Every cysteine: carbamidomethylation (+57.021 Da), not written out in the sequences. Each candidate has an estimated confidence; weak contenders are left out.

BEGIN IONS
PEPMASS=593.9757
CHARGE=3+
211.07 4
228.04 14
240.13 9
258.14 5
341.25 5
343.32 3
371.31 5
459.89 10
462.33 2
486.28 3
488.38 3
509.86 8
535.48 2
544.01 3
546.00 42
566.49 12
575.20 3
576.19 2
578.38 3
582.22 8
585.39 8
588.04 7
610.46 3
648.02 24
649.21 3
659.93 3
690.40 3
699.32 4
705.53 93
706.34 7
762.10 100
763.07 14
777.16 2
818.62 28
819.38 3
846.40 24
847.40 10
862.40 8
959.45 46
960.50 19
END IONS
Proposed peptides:
1) GSLLDYLRGDEVDSLK | almost certain, 99%
Modifications: none
Elemental formula: C77H126N20O28
Intensity explained: 67%
Neutral mass: 1778.905 Da
Fragment assignments:
462.33 y_4
690.40 y_6
862.40 y_8
509.86 y_9++
566.49 y_10++
648.02 y_11++
705.53 y_12++
762.10 y_13++
818.62 y_14++
575.20 y_15+++
258.14 b_3
371.31 b_4
486.28 b_5
459.89 b_8++
488.38 b_9++
546.00 b_10++
610.46 b_11++
659.93 b_12++
240.13 b_3-H2O
588.04 precursor-H2O+++

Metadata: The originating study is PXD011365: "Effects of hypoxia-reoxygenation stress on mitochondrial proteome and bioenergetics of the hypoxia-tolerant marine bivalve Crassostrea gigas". Organism of origin: Magallana gigas. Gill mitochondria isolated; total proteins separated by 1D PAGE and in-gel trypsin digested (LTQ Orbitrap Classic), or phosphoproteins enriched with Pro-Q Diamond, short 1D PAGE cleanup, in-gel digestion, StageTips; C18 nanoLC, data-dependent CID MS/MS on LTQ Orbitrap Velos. Sample conditions: material: gill mitochondria; extract: phosphoprotein-enriched mitochondrial proteins. The protease here was trypsin. Fragment m/z values are accurate only to about 0.5.